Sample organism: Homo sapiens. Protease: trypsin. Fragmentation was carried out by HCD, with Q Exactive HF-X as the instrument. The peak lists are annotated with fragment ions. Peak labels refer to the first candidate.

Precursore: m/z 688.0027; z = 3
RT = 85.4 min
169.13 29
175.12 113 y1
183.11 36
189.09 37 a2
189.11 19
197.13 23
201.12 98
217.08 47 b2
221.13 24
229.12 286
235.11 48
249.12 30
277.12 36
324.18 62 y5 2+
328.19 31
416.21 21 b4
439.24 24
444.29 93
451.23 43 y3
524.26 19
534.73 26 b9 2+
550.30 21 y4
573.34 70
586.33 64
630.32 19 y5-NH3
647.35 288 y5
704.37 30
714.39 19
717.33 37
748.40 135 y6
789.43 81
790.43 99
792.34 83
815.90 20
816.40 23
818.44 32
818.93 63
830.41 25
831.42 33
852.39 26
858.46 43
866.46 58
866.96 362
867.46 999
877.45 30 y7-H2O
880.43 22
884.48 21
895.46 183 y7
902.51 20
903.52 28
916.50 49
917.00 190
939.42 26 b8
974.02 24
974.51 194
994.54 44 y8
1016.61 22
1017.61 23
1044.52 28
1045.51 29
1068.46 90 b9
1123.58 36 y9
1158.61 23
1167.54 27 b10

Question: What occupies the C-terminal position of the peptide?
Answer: Residue: arginine (R).

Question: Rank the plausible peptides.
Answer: SEAKDNFFEVFTPVFER
Assignment confidence: secure, 99%
Could also be: none
Probable co-eluting peptide: IDVPANRYDLLCLEGLVR (3+), giving b2 229.12, b3 328.19, y4 444.29, y5 573.34, y7 789.43, y8 902.51